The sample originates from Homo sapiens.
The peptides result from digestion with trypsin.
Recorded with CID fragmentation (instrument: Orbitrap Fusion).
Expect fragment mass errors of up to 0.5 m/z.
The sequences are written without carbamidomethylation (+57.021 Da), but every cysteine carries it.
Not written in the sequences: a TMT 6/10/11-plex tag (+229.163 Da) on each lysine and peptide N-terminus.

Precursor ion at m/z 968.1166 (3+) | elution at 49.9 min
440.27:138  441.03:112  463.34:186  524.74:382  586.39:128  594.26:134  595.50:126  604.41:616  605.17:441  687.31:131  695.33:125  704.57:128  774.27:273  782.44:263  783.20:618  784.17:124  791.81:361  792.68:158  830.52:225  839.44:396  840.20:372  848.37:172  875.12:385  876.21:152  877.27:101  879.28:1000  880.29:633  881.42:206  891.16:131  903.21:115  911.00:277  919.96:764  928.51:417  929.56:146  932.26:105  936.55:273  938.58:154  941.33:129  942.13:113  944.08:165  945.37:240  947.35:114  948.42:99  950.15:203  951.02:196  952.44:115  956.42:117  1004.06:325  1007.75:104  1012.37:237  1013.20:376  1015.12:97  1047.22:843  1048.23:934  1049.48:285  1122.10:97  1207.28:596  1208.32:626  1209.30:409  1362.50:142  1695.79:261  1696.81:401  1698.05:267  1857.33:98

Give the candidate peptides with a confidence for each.
1. GGAGNTSTSCGDSNSICPAPSTMSK - 0.99

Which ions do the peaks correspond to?
594.26 y(3) +MSK, 879.28 y(6) +PST, 440.27 y(6)²⁺, 950.15 y(7) +A, 1047.22 y(8) +P, 1207.28 y(9) +C, 604.41 y(9)²⁺, 891.16 y(15)²⁺, 687.31 b(6), 774.27 b(7) +S, 875.12 b(8) +T, 1122.10 b(10) +SC, 791.81 b(15)²⁺, 848.37 b(16)²⁺ +I, 928.51 b(17)²⁺ +C, 1012.37 b(19)²⁺ +PA, 932.26 y(7)-H2O, 944.08 b(9)-H2O, 839.44 b(16)-H2O²⁺, 695.33 y(4) or y(11)-H2O²⁺, 876.21 b(8) isotope, 880.29 y(6) isotope

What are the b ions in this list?
b6, b7, b8, b10, b15, b16, b17 and b19.

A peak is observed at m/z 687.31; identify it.
The signal at m/z 687.31 is annotated b(6): the first 6 residues (GGAGNT), charge 1+.

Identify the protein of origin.
Ribose-5-phosphate isomerase (RPIA, P49247), residues 53 to 77.

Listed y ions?
y3, y6, y7, y8, y9 and y15.